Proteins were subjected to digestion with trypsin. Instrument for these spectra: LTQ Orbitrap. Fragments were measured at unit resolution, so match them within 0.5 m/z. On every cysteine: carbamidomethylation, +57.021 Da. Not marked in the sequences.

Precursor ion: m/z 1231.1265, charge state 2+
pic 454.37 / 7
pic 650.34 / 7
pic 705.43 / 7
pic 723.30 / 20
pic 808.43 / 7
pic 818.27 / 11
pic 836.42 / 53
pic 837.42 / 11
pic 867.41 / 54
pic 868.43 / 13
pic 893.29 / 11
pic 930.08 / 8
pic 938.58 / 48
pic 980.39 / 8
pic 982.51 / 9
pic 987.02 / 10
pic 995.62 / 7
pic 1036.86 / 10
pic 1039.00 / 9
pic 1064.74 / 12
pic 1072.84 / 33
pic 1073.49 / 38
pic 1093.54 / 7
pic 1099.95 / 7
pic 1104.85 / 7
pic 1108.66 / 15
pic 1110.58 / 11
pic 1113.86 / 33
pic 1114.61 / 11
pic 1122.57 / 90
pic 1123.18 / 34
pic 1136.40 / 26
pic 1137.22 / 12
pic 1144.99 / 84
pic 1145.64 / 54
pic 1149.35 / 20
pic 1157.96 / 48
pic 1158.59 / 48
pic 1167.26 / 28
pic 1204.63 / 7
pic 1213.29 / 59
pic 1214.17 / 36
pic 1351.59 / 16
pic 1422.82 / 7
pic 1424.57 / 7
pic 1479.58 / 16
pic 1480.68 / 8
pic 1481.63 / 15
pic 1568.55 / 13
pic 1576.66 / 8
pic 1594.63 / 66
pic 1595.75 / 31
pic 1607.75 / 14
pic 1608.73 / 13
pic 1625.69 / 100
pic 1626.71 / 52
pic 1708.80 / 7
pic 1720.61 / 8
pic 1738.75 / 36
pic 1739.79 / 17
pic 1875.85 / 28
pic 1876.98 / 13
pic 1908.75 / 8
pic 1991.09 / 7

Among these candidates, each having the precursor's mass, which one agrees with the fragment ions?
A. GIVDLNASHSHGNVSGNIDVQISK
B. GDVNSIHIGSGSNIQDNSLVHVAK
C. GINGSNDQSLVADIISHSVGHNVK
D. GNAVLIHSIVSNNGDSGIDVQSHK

B
b and y ions that find a matching peak: 5 for A, 25 for B, 4 for C and 4 for D.

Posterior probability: 99%
Fragment ions: {"y4+": 454.37, "y8+": 867.41, "y9+": 982.51, "y10+": 1110.58, "y13+": 1424.57, "y14+": 1481.63, "y15+": 1568.55, "y16+": 1625.69, "y17+": 1738.75, "y18+": 1875.85, "y18++": 938.58, "y20++": 1039.00, "y22++": 1144.99, "b7+": 723.30, "b8+": 836.42, "b9+": 893.29, "b10+": 980.39, "b14+": 1351.59, "b15+": 1479.58, "b16+": 1594.63, "b17+": 1708.80, "b19+": 1908.75, "b21++": 1072.84, "b22++": 1122.57, "b23++": 1157.96, "y10-NH3+": 1093.54, "y16-H2O+": 1607.75, "b7-H2O+": 705.43, "b8-H2O+": 818.27, "b16-H2O+": 1576.66, "a8+": 808.43, "b8+ isotope": 837.42, "y8+ isotope": 868.43, "b15+ isotope": 1480.68, "b16+ isotope": 1595.75, "y16+ isotope": 1626.71, "y17+ isotope": 1739.79, "y18+ isotope": 1876.98}